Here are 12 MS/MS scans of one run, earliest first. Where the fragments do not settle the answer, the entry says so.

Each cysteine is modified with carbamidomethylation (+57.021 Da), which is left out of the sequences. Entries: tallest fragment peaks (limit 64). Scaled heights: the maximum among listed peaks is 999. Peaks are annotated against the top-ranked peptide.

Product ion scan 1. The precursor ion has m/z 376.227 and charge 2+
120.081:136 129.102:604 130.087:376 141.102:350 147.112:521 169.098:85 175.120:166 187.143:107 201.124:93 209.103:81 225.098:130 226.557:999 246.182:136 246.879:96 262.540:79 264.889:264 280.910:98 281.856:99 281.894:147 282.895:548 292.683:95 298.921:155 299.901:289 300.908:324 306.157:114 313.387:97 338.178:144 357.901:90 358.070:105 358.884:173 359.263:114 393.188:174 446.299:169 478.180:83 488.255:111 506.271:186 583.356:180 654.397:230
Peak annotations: 147.112 [y1]; 246.182 [y2]; 359.263 [y3]; 446.299 [y4]; 583.356 [y5]; 654.397 [y6]; 169.098 [b2]; 306.157 [b3]; 393.188 [b4]; 506.271 [b5]; 129.102 [y1-H2O]; 130.087 [y1-NH3]; 488.255 [b5-H2O]; 141.102 [a2]
Call: PAHSLVK
Conf.: 0.99

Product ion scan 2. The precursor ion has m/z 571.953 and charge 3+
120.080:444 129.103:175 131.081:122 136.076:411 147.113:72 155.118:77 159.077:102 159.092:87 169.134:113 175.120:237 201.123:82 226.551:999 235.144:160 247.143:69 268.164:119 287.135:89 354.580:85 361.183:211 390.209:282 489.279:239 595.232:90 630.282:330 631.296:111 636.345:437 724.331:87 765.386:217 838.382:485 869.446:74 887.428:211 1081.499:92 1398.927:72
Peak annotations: 175.120 [y1]; 361.183 [y3]; 287.135 [y5^2+]; 630.282 [y6]; 887.428 [y9]; 159.077 [b2]; 131.081 [a2]; 268.164 [int(PVA)]
Call: ASADPVATIGSIGPDGER at M+1
Conf.: 0.90

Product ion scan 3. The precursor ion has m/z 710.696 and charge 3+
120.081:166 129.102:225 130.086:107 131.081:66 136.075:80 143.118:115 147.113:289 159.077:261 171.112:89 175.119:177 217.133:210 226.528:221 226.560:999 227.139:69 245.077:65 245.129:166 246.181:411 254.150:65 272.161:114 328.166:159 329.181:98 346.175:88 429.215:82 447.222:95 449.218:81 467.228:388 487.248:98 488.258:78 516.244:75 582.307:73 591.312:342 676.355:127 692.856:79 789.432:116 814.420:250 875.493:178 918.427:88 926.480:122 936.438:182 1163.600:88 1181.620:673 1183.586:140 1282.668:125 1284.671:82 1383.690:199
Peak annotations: 147.113 [y1]; 246.181 [y2]; 789.432 [y7]; 1181.620 [y11]; 591.312 [y11^2+]; 1282.668 [y12]; 814.420 [y15^2+]; 159.077 [b2]; 272.161 [b3]; 329.181 [b4]; 129.102 [y1-H2O]; 130.086 [y1-NH3]; 1163.600 [y11-H2O]; 582.307 [y11-H2O^2+]; 254.150 [b3-H2O]; 131.081 [a2]; 143.118 [int(GL-CO)]; 171.112 [int(GL)]; 217.133 [int(PF-CO)]; 245.129 [int(PF)]; 328.166 [int(PFT-H2O)]; 346.175 [int(PFT)]; 447.222 [int(PFTT)]; 120.081 [imm F]
Call: TGLGSSPFTTPGTHVSVED[+14.0157]VK
Conf.: 0.40
Alternatives: TGLGSSPFTTPGTHVSVE[+14.0157]DVK (confidence 0.25); none of these (confidence 0.35)
These differ only in where the modification sits.

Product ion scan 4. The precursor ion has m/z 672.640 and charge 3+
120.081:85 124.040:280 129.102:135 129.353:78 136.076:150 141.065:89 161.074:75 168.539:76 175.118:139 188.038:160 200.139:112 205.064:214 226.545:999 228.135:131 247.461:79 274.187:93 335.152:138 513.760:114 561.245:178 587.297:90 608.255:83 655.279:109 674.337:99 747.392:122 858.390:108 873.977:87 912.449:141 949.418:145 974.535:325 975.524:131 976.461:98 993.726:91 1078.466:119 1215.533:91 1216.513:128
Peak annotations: 175.118 [y1]; 335.152 [y2]; 561.245 [y4]; 674.337 [y5]; 949.418 [y7]; 1078.466 [y8]; 1215.533 [y9]; 608.255 [y9^2+]; 205.064 [b2]; 141.065 [b2-CH4SO]
Call: GM[+15.9949]INIQQHEGW[+31.9898]LPECR
Conf.: 0.85
Alternatives: none of these (confidence 0.15)

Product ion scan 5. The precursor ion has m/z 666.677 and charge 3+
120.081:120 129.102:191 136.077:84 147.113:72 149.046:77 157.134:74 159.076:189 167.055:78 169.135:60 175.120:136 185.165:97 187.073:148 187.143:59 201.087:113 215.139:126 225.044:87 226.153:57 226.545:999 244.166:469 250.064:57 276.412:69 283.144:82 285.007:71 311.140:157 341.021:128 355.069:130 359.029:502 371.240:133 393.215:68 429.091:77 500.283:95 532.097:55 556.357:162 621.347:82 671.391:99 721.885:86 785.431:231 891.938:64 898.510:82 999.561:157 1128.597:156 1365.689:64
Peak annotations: 175.120 [y1]; 371.240 [y3]; 556.357 [y5]; 671.391 [y6]; 785.431 [y7]; 393.215 [y7^2+]; 898.510 [y8]; 999.561 [y9]; 500.283 [y9^2+]; 1128.597 [y10]; 621.347 [y11^2+]; 187.073 [b2]; 159.076 [a2]
Call: DAQELAELETLNN[+0.9840]GKPVR
Conf.: 0.98

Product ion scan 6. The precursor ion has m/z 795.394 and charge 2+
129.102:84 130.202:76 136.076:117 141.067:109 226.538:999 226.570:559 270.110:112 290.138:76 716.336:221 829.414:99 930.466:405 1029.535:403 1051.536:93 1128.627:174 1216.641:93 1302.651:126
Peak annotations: 716.336 [y6]; 829.414 [y7]; 930.466 [y8]; 1029.535 [y9]; 1128.627 [y10]; 1302.651 [y12]; 141.067 [b2-H2O]; 270.110 [b3-H2O]; 136.076 [imm Y]
Call: ASESSVVTLSYGSFR
Conf.: 0.90

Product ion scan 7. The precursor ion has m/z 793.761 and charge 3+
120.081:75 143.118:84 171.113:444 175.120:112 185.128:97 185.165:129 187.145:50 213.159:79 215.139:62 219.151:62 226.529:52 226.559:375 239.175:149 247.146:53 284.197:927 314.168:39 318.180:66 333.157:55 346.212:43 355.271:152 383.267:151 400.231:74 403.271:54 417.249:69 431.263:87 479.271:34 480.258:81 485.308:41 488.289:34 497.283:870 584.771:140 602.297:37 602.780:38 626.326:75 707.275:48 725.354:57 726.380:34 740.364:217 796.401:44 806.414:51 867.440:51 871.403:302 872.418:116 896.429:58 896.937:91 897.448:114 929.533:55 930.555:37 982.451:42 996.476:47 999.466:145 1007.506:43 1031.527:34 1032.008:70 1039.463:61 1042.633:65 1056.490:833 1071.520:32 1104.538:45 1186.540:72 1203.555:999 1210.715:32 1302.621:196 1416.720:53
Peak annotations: 175.120 [y1]; 725.354 [y6]; 796.401 [y7]; 867.440 [y8]; 584.771 [y11^2+]; 929.533 [b10]; 1042.633 [b11]; 1210.715 [b13]; 996.476 [y9-H2O]; 1104.538 [y11-CH4SO]; 120.081 [imm F]
Call: APVAVVHLAALPAPGM[+15.9949]AASSTQFR at M+1
Conf.: 0.30
Alternatives: none of these (confidence 0.70)

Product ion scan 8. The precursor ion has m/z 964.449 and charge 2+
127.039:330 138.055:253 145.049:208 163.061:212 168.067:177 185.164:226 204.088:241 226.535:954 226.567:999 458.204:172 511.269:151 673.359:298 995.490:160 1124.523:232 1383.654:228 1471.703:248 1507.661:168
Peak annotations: 995.490 [y9]; 1124.523 [y10]; 1383.654 [y13]; 458.204 [b4]
Call: PTMQSSTAEAAFMTGLER
Conf.: 0.60
Alternatives: none of these (confidence 0.40)

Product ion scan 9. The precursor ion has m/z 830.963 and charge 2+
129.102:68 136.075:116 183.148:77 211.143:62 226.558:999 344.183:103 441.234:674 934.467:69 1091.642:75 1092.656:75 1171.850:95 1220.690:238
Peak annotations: 344.183 [y3]; 441.234 [y4]; 1091.642 [b10]; 1220.690 [b11]; 183.148 [int(PL-CO)]; 211.143 [int(PL)]
Call: KPLPDSVQILEPPLD
Conf.: 0.60
Alternatives: none of these (confidence 0.40)

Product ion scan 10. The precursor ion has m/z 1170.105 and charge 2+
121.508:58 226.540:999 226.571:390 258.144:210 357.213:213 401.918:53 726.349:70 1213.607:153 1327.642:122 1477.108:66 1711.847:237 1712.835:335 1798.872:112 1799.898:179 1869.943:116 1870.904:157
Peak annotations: 726.349 [y5]; 1213.607 [y9]; 1327.642 [y10]; 1711.847 [y14]; 1798.872 [y15]; 258.144 [b3]; 357.213 [b4]
Call: SGIVIASPSTVNPNYLYTWTR
Conf.: 0.90

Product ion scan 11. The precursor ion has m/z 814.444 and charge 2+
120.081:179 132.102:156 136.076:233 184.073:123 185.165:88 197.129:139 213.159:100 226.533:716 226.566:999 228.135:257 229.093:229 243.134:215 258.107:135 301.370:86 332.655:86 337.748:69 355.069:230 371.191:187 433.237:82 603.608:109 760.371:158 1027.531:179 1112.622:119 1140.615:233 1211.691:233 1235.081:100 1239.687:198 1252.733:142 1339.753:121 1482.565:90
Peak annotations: 132.102 [y1]; 1252.733 [y11]; 229.093 [b2]; 760.371 [b6]; 1027.531 [b9]; 1140.615 [b10]; 1239.687 [b11]; 243.134 [y2-H2O]; 371.191 [y3-H2O]; 1112.622 [a10]; 1211.691 [a11]; 120.081 [imm F]
Call: NNFDLRPGLIVQEL
Conf.: 0.99

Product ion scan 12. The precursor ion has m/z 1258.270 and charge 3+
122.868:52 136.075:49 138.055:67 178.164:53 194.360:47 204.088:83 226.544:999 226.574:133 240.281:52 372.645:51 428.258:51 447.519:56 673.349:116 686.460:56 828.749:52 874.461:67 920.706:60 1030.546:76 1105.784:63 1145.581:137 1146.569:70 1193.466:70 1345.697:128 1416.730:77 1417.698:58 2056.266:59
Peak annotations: 874.461 [y8]; 1030.546 [y10]; 1145.581 [y11]; 1345.697 [y13]; 1416.730 [y14]; 673.349 [b6]; 136.075 [imm Y]
Call: ISSKQEPVGPDTENVYDSDFFASIDGVTNALDNVK at M+1
Conf.: 0.60
Alternatives: none of these (confidence 0.40)

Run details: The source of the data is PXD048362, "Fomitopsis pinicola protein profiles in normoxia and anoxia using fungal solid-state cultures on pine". The origin of the sample is Fomitopsis pinicola. Proteins were subjected to digestion with trypsin. The instrument used was Orbitrap Exploris 480.